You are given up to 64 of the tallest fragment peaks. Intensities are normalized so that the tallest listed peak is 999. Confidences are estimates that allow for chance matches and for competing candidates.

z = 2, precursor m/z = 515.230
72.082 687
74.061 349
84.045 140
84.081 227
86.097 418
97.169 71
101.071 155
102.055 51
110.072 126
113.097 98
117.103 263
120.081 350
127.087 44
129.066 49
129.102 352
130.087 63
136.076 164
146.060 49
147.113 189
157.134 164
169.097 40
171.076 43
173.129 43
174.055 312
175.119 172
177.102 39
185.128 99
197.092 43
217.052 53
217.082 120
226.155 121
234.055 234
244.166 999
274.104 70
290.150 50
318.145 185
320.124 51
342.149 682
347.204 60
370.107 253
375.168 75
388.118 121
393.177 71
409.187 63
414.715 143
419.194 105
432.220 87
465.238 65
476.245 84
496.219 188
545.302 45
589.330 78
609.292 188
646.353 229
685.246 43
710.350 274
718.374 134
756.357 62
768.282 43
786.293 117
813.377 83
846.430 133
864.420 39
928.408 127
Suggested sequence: TN(deam)GFSYDPK
Confidence: 99%
Chemical formula: C46H64N10O17
Matched intensity: 36%
Protein: DNA replication licensing factor Mcm2 (Mcm2, P49735)
Position in protein: 865-873
Taxon: Drosophila melanogaster
Stretches of unproven order: S5-D7
Ion assignments:
72.082 687 n/a
74.061 349 a1
84.045 140 n/a
84.081 227 immonium K-NH3
86.097 418 n/a
97.169 71 n/a
101.071 155 n/a
102.055 51 n/a
110.072 126 n/a
113.097 98 n/a
117.103 263 n/a
120.081 350 immonium F
127.087 44 n/a
129.066 49 n/a
129.102 352 y1-H2O
130.087 63 y1-NH3
136.076 164 immonium Y
146.060 49 n/a
147.113 189 y1
157.134 164 n/a
169.097 40 n/a
171.076 43 n/a
173.129 43 n/a
174.055 312 n/a
175.119 172 n/a
177.102 39 n/a
185.128 99 n/a
197.092 43 n/a
217.052 53 n/a
217.082 120 b2
226.155 121 y2-H2O
234.055 234 n/a
244.166 999 y2
274.104 70 b3
290.150 50 n/a
318.145 185 n/a
320.124 51 internal N(deam)GF
342.149 682 n/a
347.204 60 n/a
370.107 253 n/a
375.168 75 n/a
388.118 121 n/a
393.177 71 n/a
409.187 63 n/a
414.715 143 n/a
419.194 105 n/a
432.220 87 n/a
465.238 65 n/a
476.245 84 n/a
496.219 188 n/a
545.302 45 n/a
589.330 78 n/a
609.292 188 y5
646.353 229 n/a
685.246 43 n/a
710.350 274 n/a
718.374 134 n/a
756.357 62 y6
768.282 43 b7-H2O
786.293 117 b7
813.377 83 y7
846.430 133 n/a
864.420 39 n/a
928.408 127 y8

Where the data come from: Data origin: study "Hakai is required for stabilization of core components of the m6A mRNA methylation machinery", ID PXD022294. The biological material was derived from Drosophila melanogaster. Experimental condition: strain: S2R+; material: cells; genotype: control knockdown (lacZ dsRNA). Digested with trypsin. Tandem mass spectra were obtained on Q Exactive Plus by means of HCD fragmentation.